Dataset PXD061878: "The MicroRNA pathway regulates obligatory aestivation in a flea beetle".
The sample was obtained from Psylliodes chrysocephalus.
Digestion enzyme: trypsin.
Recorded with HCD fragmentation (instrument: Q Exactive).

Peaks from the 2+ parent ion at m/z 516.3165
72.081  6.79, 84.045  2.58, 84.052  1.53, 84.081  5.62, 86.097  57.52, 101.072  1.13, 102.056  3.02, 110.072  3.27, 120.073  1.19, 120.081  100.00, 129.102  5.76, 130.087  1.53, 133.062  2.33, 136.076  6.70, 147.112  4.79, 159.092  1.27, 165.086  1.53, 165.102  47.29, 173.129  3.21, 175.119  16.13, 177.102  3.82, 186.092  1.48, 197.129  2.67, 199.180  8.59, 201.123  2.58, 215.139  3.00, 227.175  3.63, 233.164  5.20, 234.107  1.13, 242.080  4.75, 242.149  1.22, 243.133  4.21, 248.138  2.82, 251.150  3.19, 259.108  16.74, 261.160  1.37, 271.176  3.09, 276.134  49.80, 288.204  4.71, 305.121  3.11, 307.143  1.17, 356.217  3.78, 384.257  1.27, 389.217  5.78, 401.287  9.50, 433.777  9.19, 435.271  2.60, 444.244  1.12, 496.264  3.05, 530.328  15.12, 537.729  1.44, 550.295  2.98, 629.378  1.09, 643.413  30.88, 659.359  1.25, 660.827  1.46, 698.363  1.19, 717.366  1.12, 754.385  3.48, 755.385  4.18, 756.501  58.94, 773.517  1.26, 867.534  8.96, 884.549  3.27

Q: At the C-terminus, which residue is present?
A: Arginine (R)

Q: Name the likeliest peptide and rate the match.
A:
- FQLLELIR	99%

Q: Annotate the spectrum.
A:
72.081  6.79 [n/a], 84.045  2.58 [E-H2O immonium], 84.052  1.53 [n/a], 84.081  5.62 [n/a], 86.097  57.52 [L/I immonium], 101.072  1.13 [Q immonium], 102.056  3.02 [E immonium], 110.072  3.27 [n/a], 120.073  1.19 [n/a], 120.081  100.00 [F immonium], 129.102  5.76 [n/a], 130.087  1.53 [n/a], 133.062  2.33 [n/a], 136.076  6.70 [n/a], 147.112  4.79 [n/a], 159.092  1.27 [n/a], 165.086  1.53 [n/a], 165.102  47.29 [n/a], 173.129  3.21 [n/a], 175.119  16.13 [y1], 177.102  3.82 [n/a], 186.092  1.48 [n/a], 197.129  2.67 [n/a], 199.180  8.59 [internal LL-CO], 201.123  2.58 [n/a], 215.139  3.00 [internal LE-CO], 227.175  3.63 [internal LL], 233.164  5.20 [n/a], 234.107  1.13 [n/a], 242.080  4.75 [n/a], 242.149  1.22 [internal QL], 243.133  4.21 [internal LE], 248.138  2.82 [a2], 251.150  3.19 [n/a], 259.108  16.74 [b2-NH3], 261.160  1.37 [n/a], 271.176  3.09 [y2-NH3], 276.134  49.80 [b2], 288.204  4.71 [y2], 305.121  3.11 [n/a], 307.143  1.17 [n/a], 356.217  3.78 [internal LLE], 384.257  1.27 [y3-NH3], 389.217  5.78 [b3], 401.287  9.50 [y3], 433.777  9.19 [y7-H2O^2+], 435.271  2.60 [n/a], 444.244  1.12 [n/a], 496.264  3.05 [n/a], 530.328  15.12 [y4], 537.729  1.44 [n/a], 550.295  2.98 [n/a], 629.378  1.09 [n/a], 643.413  30.88 [y5], 659.359  1.25 [n/a], 660.827  1.46 [n/a], 698.363  1.19 [n/a], 717.366  1.12 [n/a], 754.385  3.48 [n/a], 755.385  4.18 [n/a], 756.501  58.94 [y6], 773.517  1.26 [n/a], 867.534  8.96 [y7-NH3], 884.549  3.27 [y7]

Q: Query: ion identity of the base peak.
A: The ion F immonium gives the peak at m/z 120.081; it corresponds to the immonium ion of phenylalanine.

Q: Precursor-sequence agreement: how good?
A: The m/z calculates to 516.3160, so the error is +0.9 ppm.